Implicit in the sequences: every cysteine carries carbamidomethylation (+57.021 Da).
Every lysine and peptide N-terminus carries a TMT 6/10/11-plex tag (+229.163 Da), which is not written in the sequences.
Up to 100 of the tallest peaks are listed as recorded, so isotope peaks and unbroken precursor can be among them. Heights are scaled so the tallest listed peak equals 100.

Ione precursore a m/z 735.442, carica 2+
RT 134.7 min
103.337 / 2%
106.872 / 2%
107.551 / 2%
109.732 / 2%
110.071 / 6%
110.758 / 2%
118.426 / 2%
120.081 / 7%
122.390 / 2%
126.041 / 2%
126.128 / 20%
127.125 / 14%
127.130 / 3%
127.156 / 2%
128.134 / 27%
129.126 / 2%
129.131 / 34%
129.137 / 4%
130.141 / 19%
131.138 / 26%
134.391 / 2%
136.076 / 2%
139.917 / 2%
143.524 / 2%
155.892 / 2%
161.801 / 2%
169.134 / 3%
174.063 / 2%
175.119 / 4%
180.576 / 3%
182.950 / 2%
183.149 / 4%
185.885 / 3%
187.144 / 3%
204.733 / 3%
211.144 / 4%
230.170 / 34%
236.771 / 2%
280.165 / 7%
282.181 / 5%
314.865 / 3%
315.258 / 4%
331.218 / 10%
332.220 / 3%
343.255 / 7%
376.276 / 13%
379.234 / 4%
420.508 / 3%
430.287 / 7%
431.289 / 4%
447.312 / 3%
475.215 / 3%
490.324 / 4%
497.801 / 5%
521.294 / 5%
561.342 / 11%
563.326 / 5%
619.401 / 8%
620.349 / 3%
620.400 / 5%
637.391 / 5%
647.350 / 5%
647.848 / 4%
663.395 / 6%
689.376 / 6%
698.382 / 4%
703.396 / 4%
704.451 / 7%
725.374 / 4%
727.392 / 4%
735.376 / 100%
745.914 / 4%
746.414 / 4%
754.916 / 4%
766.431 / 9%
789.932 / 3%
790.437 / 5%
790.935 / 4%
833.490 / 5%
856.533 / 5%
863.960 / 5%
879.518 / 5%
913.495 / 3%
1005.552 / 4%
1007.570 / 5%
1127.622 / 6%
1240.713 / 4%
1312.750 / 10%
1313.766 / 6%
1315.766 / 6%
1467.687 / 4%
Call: LFFEIQSK
Estimated confidence: confident
Formula: C65[13C]8H114N12[15N]2O17
Matched intensity: 41%
Backbone bonds with an ion: 7 of 7
Protein match: Optineurin (OPTN, A0ABI7XJT6)
Species: Felis catus
Neutral mass: 1468.869 Da
Assigned peaks:
  376.276 y1
  704.451 y4
  833.490 y5
  1127.622 y7
  343.255 b1
  490.324 b2
  637.391 b3
  766.431 b4
  879.518 b5
  1007.570 b6
  315.258 a1
  120.081 immonium F
  230.170 whole tag
  126.128 reporter ion
  127.125 reporter ion
  127.130 reporter ion
  128.134 reporter ion
  129.126 reporter ion
  129.131 reporter ion
  129.137 reporter ion
  130.141 reporter ion
  131.138 reporter ion

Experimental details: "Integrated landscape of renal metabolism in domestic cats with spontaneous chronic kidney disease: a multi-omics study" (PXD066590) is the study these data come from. Sample origin: Felis catus. Sample details: material: kidney medulla. Digested with trypsin. For these measurements the instrument was Orbitrap Fusion Lumos.